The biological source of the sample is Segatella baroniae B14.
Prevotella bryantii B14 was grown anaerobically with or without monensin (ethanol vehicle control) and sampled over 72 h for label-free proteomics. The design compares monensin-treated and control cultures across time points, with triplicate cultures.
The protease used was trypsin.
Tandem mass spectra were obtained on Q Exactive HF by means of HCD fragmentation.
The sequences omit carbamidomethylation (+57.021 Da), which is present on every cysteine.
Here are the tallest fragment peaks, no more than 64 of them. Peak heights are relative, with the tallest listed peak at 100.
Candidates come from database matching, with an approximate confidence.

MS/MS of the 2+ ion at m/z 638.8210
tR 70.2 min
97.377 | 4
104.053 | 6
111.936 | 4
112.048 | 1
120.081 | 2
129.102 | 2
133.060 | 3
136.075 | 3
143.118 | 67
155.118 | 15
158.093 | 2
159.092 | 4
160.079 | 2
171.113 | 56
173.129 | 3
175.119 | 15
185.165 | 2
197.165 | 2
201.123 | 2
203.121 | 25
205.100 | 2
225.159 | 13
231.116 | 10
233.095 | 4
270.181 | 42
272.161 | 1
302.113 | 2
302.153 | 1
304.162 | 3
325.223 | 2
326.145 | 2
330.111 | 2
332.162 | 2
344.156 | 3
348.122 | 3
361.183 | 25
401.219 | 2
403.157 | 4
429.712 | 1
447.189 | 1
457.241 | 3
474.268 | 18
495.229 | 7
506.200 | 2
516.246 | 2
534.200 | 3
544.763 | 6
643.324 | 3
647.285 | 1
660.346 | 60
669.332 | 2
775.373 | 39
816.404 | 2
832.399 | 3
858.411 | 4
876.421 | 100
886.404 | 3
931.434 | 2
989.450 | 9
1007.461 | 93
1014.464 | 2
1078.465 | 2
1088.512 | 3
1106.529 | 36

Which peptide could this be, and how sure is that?
  GIVMTDWIGER - secure, 99%

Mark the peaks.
{"imm. M": 104.053, "a(2)": 143.118, "y(1)-NH3": 158.093, "imm. W": 159.092, "b(2)": 171.113, "y(1)": 175.119, "internal VM-CO": 203.121, "internal MT-CO": 205.100, "internal VM": 231.116, "internal MT": 233.095, "b(3)": 270.181, "internal DW": 302.113, "y(2)": 304.162, "internal MTD-H2O": 330.111, "internal VMT": 332.162, "y(3)-NH3": 344.156, "internal MTD": 348.122, "y(3)": 361.183, "b(4)": 401.219, "y(7)-H2O 2+": 429.712, "internal VMTD": 447.189, "y(4)-NH3": 457.241, "y(4)": 474.268, "y(8)-H2O 2+": 495.229, "internal TDWI": 516.246, "internal MTDW": 534.200, "y(9)-H2O 2+": 544.763, "y(5)-NH3": 643.324, "y(5)": 660.346, "y(6)": 775.373, "y(7)-H2O": 858.411, "y(7)": 876.421, "y(8)-H2O": 989.450, "y(8)": 1007.461, "y(9)-H2O": 1088.512, "y(9)": 1106.529}
Probable co-eluting peptide: TVM[Oxidation]DFAFFER, charge 2, m/z 639.79; its peaks: b(2) 201.123, y(5) 669.332, y(6) 816.404, y(7) 931.434, y(8) 1078.465